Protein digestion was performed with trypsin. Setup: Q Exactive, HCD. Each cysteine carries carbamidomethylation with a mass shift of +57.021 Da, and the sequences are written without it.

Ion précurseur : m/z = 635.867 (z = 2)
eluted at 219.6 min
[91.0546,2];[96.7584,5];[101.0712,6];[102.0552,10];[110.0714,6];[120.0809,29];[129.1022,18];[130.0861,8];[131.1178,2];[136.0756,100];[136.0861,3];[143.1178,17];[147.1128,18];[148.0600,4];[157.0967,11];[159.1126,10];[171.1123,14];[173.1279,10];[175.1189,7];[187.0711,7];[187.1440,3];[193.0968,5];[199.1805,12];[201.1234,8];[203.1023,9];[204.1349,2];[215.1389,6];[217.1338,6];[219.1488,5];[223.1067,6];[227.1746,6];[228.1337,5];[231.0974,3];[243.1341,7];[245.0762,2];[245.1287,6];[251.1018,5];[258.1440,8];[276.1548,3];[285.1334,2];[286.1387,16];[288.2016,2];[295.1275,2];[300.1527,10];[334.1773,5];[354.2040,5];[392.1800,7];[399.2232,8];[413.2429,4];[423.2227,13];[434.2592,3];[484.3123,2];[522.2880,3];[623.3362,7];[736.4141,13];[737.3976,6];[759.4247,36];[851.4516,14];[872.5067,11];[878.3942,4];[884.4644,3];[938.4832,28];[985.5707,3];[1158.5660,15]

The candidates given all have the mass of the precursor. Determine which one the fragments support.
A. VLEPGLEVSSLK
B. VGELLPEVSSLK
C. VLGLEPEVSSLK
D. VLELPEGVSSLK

Answer: B
A count of matched b and y ions gives 2 for A, 7 for B, 3 for C and 2 for D.

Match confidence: 99%
Marked peaks:
- immonium E, 102.0552
- a2, 129.1022
- y1-NH3, 130.0861
- y1, 147.1128
- b2, 157.0967
- a3, 258.1440
- b3, 286.1387
- internal-GEL, 300.1527
- b4, 399.2232
- y4, 434.2592
- y7, 759.4247
- y8, 872.5067